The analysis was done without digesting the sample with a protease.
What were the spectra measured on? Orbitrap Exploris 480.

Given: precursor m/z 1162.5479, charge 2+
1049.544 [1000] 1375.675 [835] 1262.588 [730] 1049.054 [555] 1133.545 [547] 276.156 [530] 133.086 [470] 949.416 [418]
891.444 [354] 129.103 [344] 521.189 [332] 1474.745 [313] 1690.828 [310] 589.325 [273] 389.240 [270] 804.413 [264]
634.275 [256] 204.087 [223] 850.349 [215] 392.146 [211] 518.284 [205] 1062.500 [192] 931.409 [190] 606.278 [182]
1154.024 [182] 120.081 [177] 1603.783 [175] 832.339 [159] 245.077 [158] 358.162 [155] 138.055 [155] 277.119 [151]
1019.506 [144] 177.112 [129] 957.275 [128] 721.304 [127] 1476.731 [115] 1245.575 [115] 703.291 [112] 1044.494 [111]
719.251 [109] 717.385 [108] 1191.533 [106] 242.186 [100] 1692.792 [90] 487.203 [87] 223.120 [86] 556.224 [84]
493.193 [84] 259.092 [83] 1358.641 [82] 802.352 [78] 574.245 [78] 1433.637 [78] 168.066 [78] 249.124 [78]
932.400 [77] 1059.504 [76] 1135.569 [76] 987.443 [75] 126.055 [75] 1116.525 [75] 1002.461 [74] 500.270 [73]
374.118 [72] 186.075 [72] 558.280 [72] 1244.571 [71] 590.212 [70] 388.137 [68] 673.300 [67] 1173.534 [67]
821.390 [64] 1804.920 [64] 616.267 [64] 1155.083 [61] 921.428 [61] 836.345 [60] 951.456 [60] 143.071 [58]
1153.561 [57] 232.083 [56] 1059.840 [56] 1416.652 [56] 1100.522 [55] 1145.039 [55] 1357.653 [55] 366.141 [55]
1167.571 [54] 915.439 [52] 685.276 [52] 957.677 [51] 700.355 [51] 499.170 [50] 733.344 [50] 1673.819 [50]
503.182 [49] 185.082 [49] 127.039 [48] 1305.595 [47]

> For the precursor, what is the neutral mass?
Evaluating 2 × (m/z − 1.00728) gives 2323.081 Da.

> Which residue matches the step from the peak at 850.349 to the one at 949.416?
Observed 99.067, residue mass 99.068, matched to valine (V).

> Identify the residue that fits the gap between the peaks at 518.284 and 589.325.
Gap of 71.041 observed, consistent with residue mass 71.037 for alanine (A).

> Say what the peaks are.
276.156  y2
389.240  y3
518.284  y4
589.325  y5
717.385  y6
804.413  y7
891.444  y8
1019.506  y9
1133.545  y10
1262.588  y11
1375.675  y12
1474.745  y13
1603.783  y14
1690.828  y15
277.119  b2
392.146  b3
521.189  b4
634.275  b5
721.304  b6
850.349  b7
949.416  b8
1062.500  b9
1191.533  b10
1305.595  b11
1433.637  b12
500.270  y4-H2O
700.355  y6-NH3
1116.525  y10-NH3
1244.571  y11-H2O
1245.575  y11-NH3
1357.653  y12-H2O
1358.641  y12-NH3
503.182  b4-H2O
616.267  b5-H2O
703.291  b6-H2O
832.339  b7-H2O
931.409  b8-H2O
1044.494  b9-H2O
1173.534  b10-H2O
249.124  a2
493.193  a4
606.278  a5
921.428  a8
1154.024  parent-NH3^2
242.186  internal LK
245.077  internal ED
358.162  internal DEL
374.118  internal EDE
487.203  internal EDEL
120.081  imm. F

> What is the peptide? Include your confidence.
{"FEDELSEVLENQSSQAELKE": "99%"}

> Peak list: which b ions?
b2, b3, b4, b5, b6, b7, b8, b9, b10, b11 and b12.